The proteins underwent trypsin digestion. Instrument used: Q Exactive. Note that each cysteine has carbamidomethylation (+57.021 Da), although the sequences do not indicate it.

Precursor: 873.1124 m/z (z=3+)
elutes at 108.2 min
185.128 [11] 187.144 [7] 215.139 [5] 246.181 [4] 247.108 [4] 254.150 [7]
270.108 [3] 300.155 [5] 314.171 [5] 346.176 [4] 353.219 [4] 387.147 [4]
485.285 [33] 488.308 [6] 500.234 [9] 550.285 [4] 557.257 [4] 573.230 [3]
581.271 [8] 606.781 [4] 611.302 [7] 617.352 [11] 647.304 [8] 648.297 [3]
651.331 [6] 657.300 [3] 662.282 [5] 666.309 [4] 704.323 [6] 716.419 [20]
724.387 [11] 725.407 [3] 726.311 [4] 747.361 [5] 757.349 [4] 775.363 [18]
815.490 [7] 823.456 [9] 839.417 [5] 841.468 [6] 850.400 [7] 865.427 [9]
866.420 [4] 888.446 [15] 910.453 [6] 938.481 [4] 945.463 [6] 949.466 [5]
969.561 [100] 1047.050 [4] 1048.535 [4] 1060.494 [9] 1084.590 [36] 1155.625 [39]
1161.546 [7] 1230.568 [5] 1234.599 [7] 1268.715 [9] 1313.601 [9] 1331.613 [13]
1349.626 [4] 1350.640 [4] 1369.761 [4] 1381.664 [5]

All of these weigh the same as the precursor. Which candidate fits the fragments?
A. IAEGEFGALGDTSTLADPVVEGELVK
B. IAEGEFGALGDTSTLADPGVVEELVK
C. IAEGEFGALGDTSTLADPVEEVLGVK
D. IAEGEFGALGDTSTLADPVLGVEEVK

It is B, IAEGEFGALGDTSTLADPGVVEELVK.

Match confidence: 0.99
Ion assignments:
185.128: b2+
187.144: internal TL-CO
215.139: internal TL
246.181: y2+
254.150: internal PGV
270.108: internal DPG
300.155: internal LAD
314.171: b3+
353.219: internal PGVV
485.285: y9++
488.308: y4+
500.234: b5+
611.302: internal PGVVEE
617.352: y5+
647.304: b6+
704.323: b7+
716.419: y6+
757.349: b8-H2O+
775.363: b8+
815.490: y7+
888.446: b9+
945.463: b10+
969.561: y9+
1060.494: b11+
1084.590: y10+
1155.625: y11+
1161.546: b12+
1230.568: b13-H2O+
1268.715: y12+
1331.613: b14-H2O+
1349.626: b14+
1350.640: b14+ isotope
1369.761: y13+
Probable co-eluting peptide: VKEEELLPIGAEITADHFVVGQFVDVTGTSTGK (4+), giving y6+ 550.285, y7+ 651.331, b7+ 841.468, y9+ 865.427